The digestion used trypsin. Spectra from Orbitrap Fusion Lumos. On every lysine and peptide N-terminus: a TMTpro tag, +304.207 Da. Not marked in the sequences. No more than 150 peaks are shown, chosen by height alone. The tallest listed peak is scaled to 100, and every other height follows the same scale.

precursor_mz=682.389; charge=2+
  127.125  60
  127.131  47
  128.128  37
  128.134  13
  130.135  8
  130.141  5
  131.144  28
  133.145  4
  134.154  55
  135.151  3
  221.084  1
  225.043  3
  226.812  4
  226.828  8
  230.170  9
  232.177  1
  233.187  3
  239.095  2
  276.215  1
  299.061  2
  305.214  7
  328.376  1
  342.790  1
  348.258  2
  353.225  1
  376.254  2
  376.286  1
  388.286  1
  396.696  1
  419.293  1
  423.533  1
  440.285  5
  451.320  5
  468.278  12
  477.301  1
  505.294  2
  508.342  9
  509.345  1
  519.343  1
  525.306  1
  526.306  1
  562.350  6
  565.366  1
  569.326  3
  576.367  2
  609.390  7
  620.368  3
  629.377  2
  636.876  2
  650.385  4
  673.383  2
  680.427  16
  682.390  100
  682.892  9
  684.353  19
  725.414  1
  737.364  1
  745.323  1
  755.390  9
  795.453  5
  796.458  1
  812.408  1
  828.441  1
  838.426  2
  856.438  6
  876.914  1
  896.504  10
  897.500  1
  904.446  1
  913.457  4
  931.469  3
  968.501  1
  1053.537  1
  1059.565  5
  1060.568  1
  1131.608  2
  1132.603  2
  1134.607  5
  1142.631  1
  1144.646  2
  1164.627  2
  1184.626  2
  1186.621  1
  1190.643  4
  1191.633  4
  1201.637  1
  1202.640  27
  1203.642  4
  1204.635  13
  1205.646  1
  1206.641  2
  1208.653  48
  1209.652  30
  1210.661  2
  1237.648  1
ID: YTDATGK [almost certain]
PTMs: only the fixed ones
Molecular formula: C48[13C]14H100N10[15N]4O19
Monoisotopic mass: 1362.7640 Da
Explained intensity: 67%
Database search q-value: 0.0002
Precursor neutral mass: 1362.763 Da
Stretches of unproven order: none
Fragment ions:
mz,ion
451.320,y(1)
508.342,y(2)
609.390,y(3)
680.427,y(4)
795.453,y(5)
896.504,y(6)
468.278,b(1)
569.326,b(2)
684.353,b(3)
755.390,b(4)
856.438,b(5)
913.457,b(6)
838.426,b(5)-18
440.285,a(1)
828.441,a(5)
673.383,precursor-18^2
682.390,precursor^2
305.214,whole tag
127.125,reporter
127.131,reporter
128.128,reporter
128.134,reporter
130.135,reporter
130.141,reporter
131.144,reporter
133.145,reporter
134.154,reporter
135.151,reporter
509.345,y(2)+i
682.892,precursor^2+i
796.458,y(5)+i
897.500,y(6)+i